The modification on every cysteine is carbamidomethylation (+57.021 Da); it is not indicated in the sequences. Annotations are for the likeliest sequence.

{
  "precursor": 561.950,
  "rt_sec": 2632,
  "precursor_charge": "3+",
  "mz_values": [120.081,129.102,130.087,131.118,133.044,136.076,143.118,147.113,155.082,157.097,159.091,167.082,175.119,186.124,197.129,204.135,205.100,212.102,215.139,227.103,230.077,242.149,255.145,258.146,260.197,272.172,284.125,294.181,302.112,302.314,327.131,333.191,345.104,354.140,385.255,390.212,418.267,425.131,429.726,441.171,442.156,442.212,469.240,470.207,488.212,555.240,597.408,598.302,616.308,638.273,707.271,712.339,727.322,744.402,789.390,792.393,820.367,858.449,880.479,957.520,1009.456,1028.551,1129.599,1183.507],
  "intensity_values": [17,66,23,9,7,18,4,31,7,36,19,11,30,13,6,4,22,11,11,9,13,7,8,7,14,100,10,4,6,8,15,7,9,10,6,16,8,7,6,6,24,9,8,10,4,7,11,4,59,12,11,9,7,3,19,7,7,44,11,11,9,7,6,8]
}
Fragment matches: y1-H2O = 129.102 | y1-NH3 = 130.087 | y1 = 147.113 | imm(W) = 159.091 | b2 = 212.102 | int(PEG) = 284.125 | b3 = 327.131 | y2 = 333.191 | int(NDD) = 345.104 | y3 = 390.212 | b4-NH3 = 425.131 | y8^2 = 429.726 | b4 = 442.156 | b5 = 555.240 | y5-H2O = 598.302 | y5 = 616.308 | b6-H2O = 638.273 | b7 = 727.322 | y6 = 744.402 | y8 = 858.449 | y9 = 957.520 | y10 = 1028.551 | y11 = 1129.599
First choice: PNDDLTAVGGKPEGWK, probability 99%
Chemical formula: C74H114N20O25 | Matched intensity: 44% | Measured neutral mass: 1682.828 Da | Termini: one end was not made by the enzyme

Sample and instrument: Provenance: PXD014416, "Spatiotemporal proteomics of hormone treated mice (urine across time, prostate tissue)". The specimen is from Mus musculus. Sample conditions: material: prostate; treatment: untreated; time: 8 weeks. Proteolysis: trypsin. Instrument: Q Exactive (fragmentation by HCD).